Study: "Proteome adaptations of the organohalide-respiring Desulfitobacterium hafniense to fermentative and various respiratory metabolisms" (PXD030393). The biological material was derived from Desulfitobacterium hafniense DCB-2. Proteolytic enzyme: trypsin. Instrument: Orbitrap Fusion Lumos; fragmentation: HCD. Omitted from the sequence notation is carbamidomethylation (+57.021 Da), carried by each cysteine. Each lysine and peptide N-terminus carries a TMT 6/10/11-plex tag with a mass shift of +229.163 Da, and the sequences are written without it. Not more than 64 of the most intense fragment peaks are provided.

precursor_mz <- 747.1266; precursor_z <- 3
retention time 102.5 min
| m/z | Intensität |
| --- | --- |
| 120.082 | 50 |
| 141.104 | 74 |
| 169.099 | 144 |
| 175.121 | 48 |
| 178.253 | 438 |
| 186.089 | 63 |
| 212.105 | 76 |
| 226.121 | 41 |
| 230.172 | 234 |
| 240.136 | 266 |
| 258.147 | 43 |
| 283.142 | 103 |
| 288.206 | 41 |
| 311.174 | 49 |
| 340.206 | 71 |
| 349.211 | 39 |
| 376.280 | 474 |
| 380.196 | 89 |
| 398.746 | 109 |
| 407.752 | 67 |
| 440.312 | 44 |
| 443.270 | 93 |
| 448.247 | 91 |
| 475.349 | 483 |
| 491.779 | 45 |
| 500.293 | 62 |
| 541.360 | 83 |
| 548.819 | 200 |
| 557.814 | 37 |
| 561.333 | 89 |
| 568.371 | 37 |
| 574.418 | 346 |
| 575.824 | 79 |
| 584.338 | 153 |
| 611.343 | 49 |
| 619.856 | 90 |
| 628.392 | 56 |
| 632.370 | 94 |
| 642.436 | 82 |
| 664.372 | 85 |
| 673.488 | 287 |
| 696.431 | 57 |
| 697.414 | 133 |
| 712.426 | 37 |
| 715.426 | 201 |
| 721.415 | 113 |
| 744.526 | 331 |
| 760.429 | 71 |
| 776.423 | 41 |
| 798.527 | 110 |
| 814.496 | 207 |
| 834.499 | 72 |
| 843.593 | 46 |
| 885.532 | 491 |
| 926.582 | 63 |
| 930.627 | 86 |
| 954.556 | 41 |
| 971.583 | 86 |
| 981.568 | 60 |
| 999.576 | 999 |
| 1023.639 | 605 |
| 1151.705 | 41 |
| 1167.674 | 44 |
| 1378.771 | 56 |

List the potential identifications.
PLTSSVANPAAASVAVVVK
Confidence: 0.99

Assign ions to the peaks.
376.28 [y1], 475.35 [y2], 574.42 [y3], 673.49 [y4], 744.53 [y5], 843.59 [y6], 930.63 [y7], 440.31 [b2], 541.36 [b3], 628.39 [b4], 715.43 [b5], 814.50 [b6], 885.53 [b7], 999.58 [b8], 1167.67 [b10], 697.41 [b5-H2O], 981.57 [b8-H2O], 1378.77 [b13-H2O], 971.58 [a8], 141.10 [internal PA-CO], 169.10 [internal PA], 186.09 [internal AN], 212.11 [internal NP], 240.14 [internal PAA], 258.15 [internal SVA], 283.14 [internal ANP], 311.17 [internal PAAA], 230.17 [tag ion]